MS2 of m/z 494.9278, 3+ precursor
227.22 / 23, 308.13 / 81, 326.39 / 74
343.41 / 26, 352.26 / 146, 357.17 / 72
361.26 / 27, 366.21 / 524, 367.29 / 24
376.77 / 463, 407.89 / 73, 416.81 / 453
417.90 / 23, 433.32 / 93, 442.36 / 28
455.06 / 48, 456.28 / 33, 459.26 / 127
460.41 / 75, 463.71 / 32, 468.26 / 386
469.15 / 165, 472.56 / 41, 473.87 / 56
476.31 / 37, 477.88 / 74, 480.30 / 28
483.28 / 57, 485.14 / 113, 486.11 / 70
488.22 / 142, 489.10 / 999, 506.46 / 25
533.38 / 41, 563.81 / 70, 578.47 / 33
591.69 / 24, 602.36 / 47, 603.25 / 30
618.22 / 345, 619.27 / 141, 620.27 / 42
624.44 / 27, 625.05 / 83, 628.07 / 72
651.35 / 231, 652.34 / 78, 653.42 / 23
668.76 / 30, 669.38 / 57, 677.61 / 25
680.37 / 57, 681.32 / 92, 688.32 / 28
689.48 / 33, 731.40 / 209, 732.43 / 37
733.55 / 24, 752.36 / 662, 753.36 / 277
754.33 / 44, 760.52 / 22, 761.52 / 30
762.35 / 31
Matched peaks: 357.17 is y3 +PLK, 488.22 is y4 +M, 651.35 is y5 +Y, 752.36 is y6 +T, 376.77 is y6 2+, 433.32 is y7 2+ +I, 618.22 is b5, 731.40 is b6 +I, 366.21 is b6 2+, 416.81 is b7 2+ +T, 668.76 is b11 2+, 489.10 is p-H2O 3+, 619.27 is b5 13C, 652.34 is y5 13C, 732.43 is b6 13C, 753.36 is y6 13C
Best hit: NKPDYITYMPLK (confidence 0.99)
PTMs: none
Intensity explained: 63%
Backbone bonds with an ion: 6 of 11
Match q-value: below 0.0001

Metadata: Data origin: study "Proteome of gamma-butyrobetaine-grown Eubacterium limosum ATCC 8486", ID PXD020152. The biological source of the sample is Eubacterium limosum. Sample details: strain: ATCC 8486; genome: CP019962.1; material: cells; treatment: gamma-butyrobetaine as growth substrate; dose: 50 mM; medium: defined anaerobic low salt medium. Enzymatic digestion was performed using trypsin. Spectrometer: Orbitrap Fusion. Fragment tolerance: 0.5 m/z.